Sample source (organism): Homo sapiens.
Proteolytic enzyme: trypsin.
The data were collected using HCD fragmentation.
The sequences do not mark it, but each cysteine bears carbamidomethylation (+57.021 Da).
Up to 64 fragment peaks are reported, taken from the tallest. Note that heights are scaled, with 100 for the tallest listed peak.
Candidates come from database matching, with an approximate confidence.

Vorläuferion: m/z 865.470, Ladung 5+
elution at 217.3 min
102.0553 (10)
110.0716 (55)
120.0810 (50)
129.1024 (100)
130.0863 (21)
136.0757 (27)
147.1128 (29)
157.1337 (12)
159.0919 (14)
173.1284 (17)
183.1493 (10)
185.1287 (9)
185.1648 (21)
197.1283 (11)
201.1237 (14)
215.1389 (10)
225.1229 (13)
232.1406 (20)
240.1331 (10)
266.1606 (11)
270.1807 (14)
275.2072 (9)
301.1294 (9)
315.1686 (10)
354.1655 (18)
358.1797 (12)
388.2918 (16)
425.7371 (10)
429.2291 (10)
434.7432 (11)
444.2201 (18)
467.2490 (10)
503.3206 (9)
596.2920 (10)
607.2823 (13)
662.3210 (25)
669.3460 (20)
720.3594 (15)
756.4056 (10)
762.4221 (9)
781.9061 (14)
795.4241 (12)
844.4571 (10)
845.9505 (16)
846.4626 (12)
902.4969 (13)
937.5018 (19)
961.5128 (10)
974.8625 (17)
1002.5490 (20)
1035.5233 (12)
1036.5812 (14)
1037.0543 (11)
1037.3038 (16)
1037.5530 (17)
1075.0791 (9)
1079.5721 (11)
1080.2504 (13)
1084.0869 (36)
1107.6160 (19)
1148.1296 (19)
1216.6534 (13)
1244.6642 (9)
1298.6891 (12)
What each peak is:
- 102.0553: Imm-E
- 110.0716: Imm-H
- 120.0810: Imm-F
- 129.1024: y(1)-H2O
- 130.0863: y(1)-NH3
- 136.0757: Imm-Y
- 147.1128: y(1)
- 157.1337: internal AL-CO
- 173.1284: internal SI-CO
- 185.1287: internal AL
- 197.1283: internal LT-H2O
- 201.1237: internal SI
- 215.1389: internal LT
- 266.1606: internal HK
- 275.2072: y(2)
- 301.1294: internal YH
- 315.1686: internal LNS
- 388.2918: y(3)
- 503.3206: y(4)
- 781.9061: y(13)(2+)
- 845.9505: y(14)(2+)
- 902.4969: y(15)(2+)
- 937.5018: y(7)
- 974.8625: y(24)(3+)
- 1002.5490: y(17)(2+)
- 1036.5812: y(8)
- 1075.0791: y(18)-H2O(2+)
- 1079.5721: y(27)(3+)
- 1084.0869: y(18)(2+)
- 1107.6160: y(9)
- 1148.1296: y(19)(2+)
- 1216.6534: y(20)(2+)
- 1244.6642: y(10)
Interpretation: (ac)-M(ox)LTELEKALNSIIDVYHKYSLIKGNFHAVYRDDLKK
Certainty: good, 90%
Calculated mass: 4322.2773 Da | Matched intensity: 61% | Bonds covered: 17 of 35 | Protein match: Protein S100-A8 (S100A8, P05109)